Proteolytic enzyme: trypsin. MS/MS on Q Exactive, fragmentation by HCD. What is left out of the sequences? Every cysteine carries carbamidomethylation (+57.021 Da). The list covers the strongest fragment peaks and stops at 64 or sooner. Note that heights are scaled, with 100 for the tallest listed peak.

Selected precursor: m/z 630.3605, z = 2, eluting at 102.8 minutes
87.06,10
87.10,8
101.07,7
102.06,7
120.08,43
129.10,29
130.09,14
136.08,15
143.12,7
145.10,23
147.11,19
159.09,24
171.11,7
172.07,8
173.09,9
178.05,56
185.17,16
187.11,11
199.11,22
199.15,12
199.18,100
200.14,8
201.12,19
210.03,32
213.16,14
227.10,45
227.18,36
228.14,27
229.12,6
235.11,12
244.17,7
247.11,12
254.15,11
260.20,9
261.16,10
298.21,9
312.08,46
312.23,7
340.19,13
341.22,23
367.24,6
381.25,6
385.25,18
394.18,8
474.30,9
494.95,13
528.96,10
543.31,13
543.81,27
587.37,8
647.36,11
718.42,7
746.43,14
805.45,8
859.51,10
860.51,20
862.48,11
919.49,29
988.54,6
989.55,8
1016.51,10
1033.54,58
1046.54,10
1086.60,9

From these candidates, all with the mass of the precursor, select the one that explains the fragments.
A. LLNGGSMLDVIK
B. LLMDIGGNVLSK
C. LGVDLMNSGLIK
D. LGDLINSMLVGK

LLNGGSMLDVIK, candidate A.

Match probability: 0.99
What each peak is: {"immonium N": 87.06, "y1-H2O": 129.10, "y1-NH3": 130.09, "y1": 147.11, "a2": 199.18, "b2": 227.18, "y2": 260.20, "b3": 341.22, "y4": 474.30, "y5": 587.37, "y6": 718.42, "y7": 805.45, "y8": 862.48, "y9": 919.49, "y10-NH3": 1016.51, "y10": 1033.54}